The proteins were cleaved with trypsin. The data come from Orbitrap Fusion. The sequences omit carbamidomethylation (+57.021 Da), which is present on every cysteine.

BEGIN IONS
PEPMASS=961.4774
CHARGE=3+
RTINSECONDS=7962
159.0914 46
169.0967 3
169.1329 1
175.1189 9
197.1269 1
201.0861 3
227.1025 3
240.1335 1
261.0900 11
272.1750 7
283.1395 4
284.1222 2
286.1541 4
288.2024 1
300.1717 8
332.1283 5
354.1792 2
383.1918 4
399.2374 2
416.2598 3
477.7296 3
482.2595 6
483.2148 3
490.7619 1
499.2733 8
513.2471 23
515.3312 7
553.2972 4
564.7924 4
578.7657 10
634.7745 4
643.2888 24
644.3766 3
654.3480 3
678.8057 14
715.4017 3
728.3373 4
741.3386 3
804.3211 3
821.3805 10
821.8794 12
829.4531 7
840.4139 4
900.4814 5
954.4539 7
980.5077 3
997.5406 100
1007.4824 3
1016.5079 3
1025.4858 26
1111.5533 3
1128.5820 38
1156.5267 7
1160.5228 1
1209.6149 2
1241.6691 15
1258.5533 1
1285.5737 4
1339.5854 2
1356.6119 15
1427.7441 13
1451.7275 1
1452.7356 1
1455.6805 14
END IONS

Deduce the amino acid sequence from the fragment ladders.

Precursor (3+) at m/z 961.4774: neutral mass 2881.410 Da.

The y series is read from the C-terminus and starts from water plus a proton (19.018):
y1 175.1189: +156.1011 = R
y2 288.2024: +113.0835 = L/I
y3 416.2598: +128.0574 = Q
y4 515.3312: +99.0714 = V
y5 644.3766: +129.0454 = E
y6 715.4017: +71.0251 = A
y7 829.4531: +114.0514 = N
y8 900.4814: +71.0283 = A
y9 997.5406: +97.0592 = P
y10 1128.5820: +131.0414 = M
y11 1241.6691: +113.0871 = L/I
y12 1427.7441: +186.0750 = W
Remaining mass between the last y ion and MH+: 1454.67 = a gap, left open

Here is the b series, read from the N-terminus and starting from a proton (1.007):
b2 197.1269: +196.1196 = possibly P + V
b? 383.1918: +186.0649 = possibly W, or A + D, or E + G
b? 482.2595: +99.0677 = V
b? 553.2972: +71.0377 = A
b? 654.3480: +101.0508 = T
b? 840.4139: +186.0659 = possibly W, or A + D, or E + G
b? 954.4539: +114.0400 = N
b? 1025.4858: +71.0319 = A
b? 1156.5267: +131.0409 = M
b? 1285.5737: +129.0470 = E
b? 1356.6119: +71.0382 = A
b? 1455.6805: +99.0686 = V

These steps get as far as [gap 196.1196][gap 186.0649]VAT[gap 186.0659]NAMEAVWLMPANAEVQLR, leaving the gaps open. L is written for L/I.

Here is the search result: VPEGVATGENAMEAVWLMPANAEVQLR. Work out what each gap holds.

196.1196 Da is VP, whose residues add up to 196.121.
186.0649 Da is EG, whose residues add up to 186.064.
186.0659 Da is GE, whose residues add up to 186.064.
Its calculated mass is 2881.410 Da, and the precursor gives 2881.410.

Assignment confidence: 90%
Alternative assignments: PVEGVATGENAMEAVWLMPANAEVQLR (prob. 10%)
Labelled peaks, assuming the first: y1 = 175.1189, y2 = 288.2024, y3 = 416.2598, y4 = 515.3312, y5 = 644.3766, y6 = 715.4017, y7 = 829.4531, y8 = 900.4814, y9 = 997.5406, y9++ = 499.2733, y10 = 1128.5820, y10++ = 564.7924, y11 = 1241.6691, y12 = 1427.7441, b2 = 197.1269, b4 = 383.1918, b5 = 482.2595, b6 = 553.2972, b7 = 654.3480, b9 = 840.4139, b10 = 954.4539, b11 = 1025.4858, b12 = 1156.5267, b13 = 1285.5737, b14 = 1356.6119, b15 = 1455.6805, y3-NH3 = 399.2374, y9-NH3 = 980.5077, y9-NH3++ = 490.7619, y10-NH3 = 1111.5533, b11-H2O = 1007.4824, b14-NH3 = 1339.5854, a2 = 169.1329, PA internal = 169.0967, EA internal = 201.0861, PE internal = 227.1025, ME internal = 261.0900, WL-CO internal = 272.1750, PAN internal = 283.1395, PEG internal = 284.1222, VW internal = 286.1541, WL internal = 300.1717, AME internal = 332.1283, PANA internal = 354.1792, W immonium = 159.0914